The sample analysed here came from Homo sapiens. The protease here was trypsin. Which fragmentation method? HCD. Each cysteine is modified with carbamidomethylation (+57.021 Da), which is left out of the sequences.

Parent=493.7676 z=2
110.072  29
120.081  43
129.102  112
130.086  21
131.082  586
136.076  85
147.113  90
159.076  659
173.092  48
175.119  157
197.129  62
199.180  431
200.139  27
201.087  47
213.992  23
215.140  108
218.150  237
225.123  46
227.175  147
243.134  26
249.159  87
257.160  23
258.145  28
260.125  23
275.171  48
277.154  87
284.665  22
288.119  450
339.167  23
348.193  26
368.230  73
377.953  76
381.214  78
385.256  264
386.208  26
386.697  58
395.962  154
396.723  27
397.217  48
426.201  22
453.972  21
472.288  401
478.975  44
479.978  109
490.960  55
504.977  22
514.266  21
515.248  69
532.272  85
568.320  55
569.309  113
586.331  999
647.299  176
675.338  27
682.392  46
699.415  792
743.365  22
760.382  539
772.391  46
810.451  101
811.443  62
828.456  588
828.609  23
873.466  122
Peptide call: SAELNSPLR
Match confidence: confident
Lower-ranked matches: none in contention
PTMs: none; Explained intensity: 62%; Protein match: Centrosomal protein kizuna (KIZ, Q2M2Z5); Position in protein: 271-279; Precursor neutral mass: 985.521 Da; Order taken from the database: S1-A2, P7-L8
Assignments:
y1 +R: 175.119
y3 +PL: 385.256
y4 +S: 472.288
y5 +N: 586.331
y6 +L: 699.415
y7 +E: 828.456
b2 +SA: 159.076
b3 +E: 288.119
b5 +LN: 515.248
y3-NH3: 368.230
y5-H2O: 568.320
y5-NH3: 569.309
y5-H2O 2+: 284.665
y6-NH3: 682.392
y7-H2O: 810.451
a2: 131.082
a3: 260.125
internal AE-CO: 173.092
internal AE: 201.087
internal EL-CO: 215.140
internal EL-H2O: 225.123
internal EL: 243.134